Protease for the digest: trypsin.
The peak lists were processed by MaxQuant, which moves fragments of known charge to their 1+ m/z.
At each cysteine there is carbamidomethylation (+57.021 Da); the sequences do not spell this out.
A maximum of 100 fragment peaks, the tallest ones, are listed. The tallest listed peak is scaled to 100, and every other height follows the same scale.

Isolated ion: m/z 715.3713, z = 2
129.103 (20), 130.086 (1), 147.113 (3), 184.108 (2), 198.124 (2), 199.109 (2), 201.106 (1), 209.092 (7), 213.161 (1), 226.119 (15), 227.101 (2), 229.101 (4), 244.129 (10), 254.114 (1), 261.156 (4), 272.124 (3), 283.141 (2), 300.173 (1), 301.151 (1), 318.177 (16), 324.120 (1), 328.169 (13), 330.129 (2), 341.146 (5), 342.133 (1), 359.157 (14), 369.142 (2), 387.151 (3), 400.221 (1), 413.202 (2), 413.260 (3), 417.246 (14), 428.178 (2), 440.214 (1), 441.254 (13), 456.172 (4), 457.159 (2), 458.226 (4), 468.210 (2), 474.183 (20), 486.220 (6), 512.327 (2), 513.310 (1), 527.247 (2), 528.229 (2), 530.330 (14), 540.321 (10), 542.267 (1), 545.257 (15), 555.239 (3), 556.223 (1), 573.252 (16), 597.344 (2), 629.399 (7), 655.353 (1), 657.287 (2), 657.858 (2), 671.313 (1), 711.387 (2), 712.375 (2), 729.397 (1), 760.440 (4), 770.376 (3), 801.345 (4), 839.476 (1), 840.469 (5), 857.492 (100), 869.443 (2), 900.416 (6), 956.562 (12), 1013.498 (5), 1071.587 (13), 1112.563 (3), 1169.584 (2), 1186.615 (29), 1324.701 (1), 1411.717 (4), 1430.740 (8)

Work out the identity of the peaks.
[(147.113, "y1"), (261.156, "y2"), (318.177, "y3"), (417.246, "y4"), (530.330, "y5"), (629.399, "y6"), (760.440, "y7"), (857.492, "y8"), (956.562, "y9"), (1071.587, "y10"), (1186.615, "y11"), (657.858, "y12(2+)"), (244.129, "b2"), (359.157, "b3"), (474.183, "b4"), (573.252, "b5"), (801.345, "b7"), (900.416, "b8"), (1013.498, "b9"), (1112.563, "b10"), (1169.584, "b11"), (129.103, "y1-18"), (130.086, "y1-17"), (301.151, "y3-17"), (400.221, "y4-17"), (840.469, "y8-17"), (226.119, "b2-18"), (227.101, "b2-17"), (341.146, "b3-18"), (342.133, "b3-17"), (456.172, "b4-18"), (457.159, "b4-17"), (555.239, "b5-18"), (556.223, "b5-17"), (545.257, "a5"), (201.106, "int. PM-28"), (213.161, "int. VL"), (229.101, "int. PM"), (328.169, "int. VPM"), (330.129, "int. DDV"), (441.254, "int. PMVL"), (458.226, "int. KDDV"), (540.321, "int. PMVLV"), (597.344, "int. PMVLVG")]

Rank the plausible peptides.
DKDDVPMVLVGNK
Match confidence: confident
Alternative assignments: none close

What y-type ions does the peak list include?
y1, y2, y3, y4, y5, y6, y7, y8, y9, y10, y11 and y12.

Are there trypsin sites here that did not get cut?
Uncut after K2; total 1.